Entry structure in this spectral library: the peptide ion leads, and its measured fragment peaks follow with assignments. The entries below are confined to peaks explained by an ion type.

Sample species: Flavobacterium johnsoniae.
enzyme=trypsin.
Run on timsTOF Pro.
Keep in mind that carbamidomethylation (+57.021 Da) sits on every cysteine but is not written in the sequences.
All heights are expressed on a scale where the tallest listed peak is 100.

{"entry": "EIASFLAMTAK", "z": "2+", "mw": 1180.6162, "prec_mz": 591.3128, "peak_list": [[215.137, 11, "a2+"], [296.159, 27, "b3-H2O+"], [316.169, 6, "int(LAM)"], [383.193, 7, "b4-H2O+"], [401.201, 15, "b4+"], [432.231, 7, "y4-H2O+"], [450.245, 12, "y4+"], [461.251, 6, "y9-H2O++"], [461.744, 9, "y9-NH3++"], [521.278, 88, "y5+"], [634.364, 77, "y6+"], [643.354, 5, "b6-H2O+"], [714.373, 5, "b7-H2O+"], [781.431, 72, "y7+"], [868.455, 100, "y8+"], [939.499, 95, "y9+"]]}
How sure: 99%